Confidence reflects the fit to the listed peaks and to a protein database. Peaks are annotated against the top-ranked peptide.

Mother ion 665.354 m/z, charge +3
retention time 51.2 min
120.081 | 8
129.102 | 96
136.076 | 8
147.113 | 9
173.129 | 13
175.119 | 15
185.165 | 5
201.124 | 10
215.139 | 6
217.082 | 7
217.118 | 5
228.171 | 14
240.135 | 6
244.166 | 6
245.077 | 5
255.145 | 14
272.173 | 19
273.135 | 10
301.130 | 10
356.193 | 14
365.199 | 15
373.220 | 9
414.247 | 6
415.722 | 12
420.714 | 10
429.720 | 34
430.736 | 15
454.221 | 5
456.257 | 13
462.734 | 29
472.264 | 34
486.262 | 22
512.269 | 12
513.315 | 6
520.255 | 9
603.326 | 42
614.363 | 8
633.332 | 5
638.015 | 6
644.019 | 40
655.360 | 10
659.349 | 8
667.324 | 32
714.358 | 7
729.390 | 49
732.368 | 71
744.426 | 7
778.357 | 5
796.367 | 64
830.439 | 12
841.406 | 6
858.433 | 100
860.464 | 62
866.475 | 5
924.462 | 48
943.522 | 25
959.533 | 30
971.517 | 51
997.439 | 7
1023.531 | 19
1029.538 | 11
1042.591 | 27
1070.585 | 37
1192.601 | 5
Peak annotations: 175.119 -> y(1) | 272.173 -> y(2) | 373.220 -> y(3) | 520.255 -> y(4) | 667.324 -> y(5) | 796.367 -> y(6) | 924.462 -> y(7) | 462.734 -> y(7)^2+ | 1023.531 -> y(8) | 512.269 -> y(8)^2+ | 633.332 -> y(10)^2+ | 414.247 -> b(3) | 513.315 -> b(4) | 614.363 -> b(5) | 729.390 -> b(6) | 365.199 -> b(6)^2+ | 858.433 -> b(7) | 429.720 -> b(7)^2+ | 971.517 -> b(8) | 486.262 -> b(8)^2+ | 1070.585 -> b(9) | 255.145 -> y(2)-NH3 | 356.193 -> y(3)-NH3 | 456.257 -> y(4)-CH4SO | 603.326 -> y(5)-CH4SO | 778.357 -> y(6)-H2O | 860.464 -> y(7)-CH4SO | 430.736 -> y(7)-CH4SO^2+ | 454.221 -> y(7)-NH3^2+ | 959.533 -> y(8)-CH4SO | 732.368 -> y(12)-H2O^2+ | 841.406 -> b(7)-NH3 | 420.714 -> b(7)-H2O^2+ | 655.360 -> b(11)-H2O^2+ | 830.439 -> a(7) | 943.522 -> a(8) | 1042.591 -> a(9) | 644.019 -> prec-CH4SO^3+ | 659.349 -> prec-H2O^3+ | 173.129 -> int VT-CO | 201.124 -> int VT | 217.082 -> int TD | 228.171 -> int VK | 245.077 -> int DE | 120.081 -> F immonium
Candidates, best first:
  RKEVTDEIVKEFM[Oxidation]TPR - very high, 99%
Mods: oxidation on M13
Elemental formula: C86H144N24O28S
Monoisotopic mass: 1993.0303 Da
Intensity explained: 80%
Backbone bonds with an ion: 13 of 15
Organism: Homo sapiens

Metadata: The sample originates from Homo sapiens. The sample: clinical group: histologically normal; time: fetal; material: liver; extract: basic reversed-phase peptide fractionation; method: basic reversed-phase fractionation, LTQ Orbitrap Elite; fraction: 33. The sample was digested using trypsin. Fragmented using HCD.